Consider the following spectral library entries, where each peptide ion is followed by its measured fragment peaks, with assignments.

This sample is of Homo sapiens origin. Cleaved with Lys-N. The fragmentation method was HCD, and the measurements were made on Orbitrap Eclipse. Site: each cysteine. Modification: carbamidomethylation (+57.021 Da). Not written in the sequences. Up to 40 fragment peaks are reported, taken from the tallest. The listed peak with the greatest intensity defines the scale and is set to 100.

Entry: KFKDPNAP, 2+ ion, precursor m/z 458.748
> 129.102 = 100
> 186.087 = 8
> 187.071 = 6
> 187.107 = 17 = y_2
> 197.164 = 11
> 204.098 = 5
> 212.103 = 7
> 240.134 = 14
> 283.139 = 9 = y_3-H2O
> 332.194 = 8
> 357.183 = 16 = b_6-NH3++
> 365.698 = 6 = b_6++
> 370.192 = 6
> 378.703 = 11
> 384.188 = 10
> 387.217 = 12
> 392.703 = 22 = b_7-NH3++
> 401.217 = 7 = b_7++
> 404.267 = 5 = b_3
> 501.282 = 7 = b_4-H2O
> 502.270 = 5 = b_4-NH3
> 509.238 = 6
> 519.292 = 8 = b_4
> 526.255 = 8
> 575.323 = 6
> 590.331 = 5
> 599.365 = 8
> 657.360 = 5
> 673.328 = 10
> 674.392 = 12
> 687.353 = 8
> 712.463 = 6
> 713.365 = 6 = b_6-NH3
> 730.380 = 9 = b_6
> 773.429 = 6 = a_7
> 784.397 = 10 = b_7-NH3
> 787.456 = 7
> 788.402 = 7 = y_7
> 801.424 = 26 = b_7
> 802.415 = 10
Confidence in the match: 0.99

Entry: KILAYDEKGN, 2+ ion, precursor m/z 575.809
> 129.090 = 6
> 129.102 = 100
> 141.102 = 6
> 171.748 = 4
> 197.165 = 15
> 229.014 = 5
> 229.039 = 9
> 240.134 = 5
> 242.186 = 6 = b_2
> 308.922 = 6
> 312.164 = 4
> 318.175 = 9 = y_3
> 326.929 = 8
> 327.275 = 5 = a_3
> 355.270 = 6 = b_3
> 360.913 = 6
> 400.207 = 4
> 402.908 = 17
> 403.909 = 17
> 420.918 = 22
> 421.917 = 28
> 439.109 = 5
> 439.937 = 5
> 447.220 = 12 = y_4
> 454.897 = 4
> 455.908 = 5
> 497.891 = 6
> 515.906 = 7
> 562.255 = 9 = y_5
> 565.968 = 7
> 567.291 = 6 = parent-NH3++
> 704.391 = 5 = b_6
> 725.313 = 13 = y_6
> 777.375 = 7
> 796.356 = 17 = y_7
> 833.433 = 6 = b_7
> 891.421 = 5 = y_8-H2O
> 909.432 = 31 = y_8
> 1022.532 = 8 = y_9
> 1023.517 = 6
Confidence in the match: 0.99